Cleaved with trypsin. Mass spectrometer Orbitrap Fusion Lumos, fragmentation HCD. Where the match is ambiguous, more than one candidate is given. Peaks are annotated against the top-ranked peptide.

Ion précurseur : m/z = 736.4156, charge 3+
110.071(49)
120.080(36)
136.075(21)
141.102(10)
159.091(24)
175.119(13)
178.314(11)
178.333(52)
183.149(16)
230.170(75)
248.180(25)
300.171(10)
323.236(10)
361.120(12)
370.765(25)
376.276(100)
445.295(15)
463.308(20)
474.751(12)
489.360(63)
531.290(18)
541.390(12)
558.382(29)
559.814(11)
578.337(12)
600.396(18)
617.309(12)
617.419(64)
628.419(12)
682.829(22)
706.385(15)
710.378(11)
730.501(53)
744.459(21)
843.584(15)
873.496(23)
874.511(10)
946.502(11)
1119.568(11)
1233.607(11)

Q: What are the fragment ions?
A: 376.276 = y1 +K(tmt), 489.360 = y2 +I, 617.419 = y3 +Q, 730.501 = y4 +I, 843.584 = y5 +L, 445.295 = b2 +SK(tmt), 558.382 = b3 +L, 744.459 = b4 +W, 873.496 = b5 +E, 1119.568 = b7 +MD, 1233.607 = b8 +N, 617.309 = b8^2+, 682.829 = b9^2+ +M, 600.396 = y3-17, 300.171 = int. LW, 361.120 = int. MDN, 159.091 = Imm-W, 230.170 = cleaved tag

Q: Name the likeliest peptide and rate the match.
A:
- SK(tmt)LWEMDNMLIQIK(tmt) (confidence 0.99)

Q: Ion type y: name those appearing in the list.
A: y1, y2, y3, y4 and y5.

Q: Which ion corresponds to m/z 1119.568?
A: The ion b7 accounts for m/z 1119.568: the first 7 residues (SKLWEMD), charge 1+.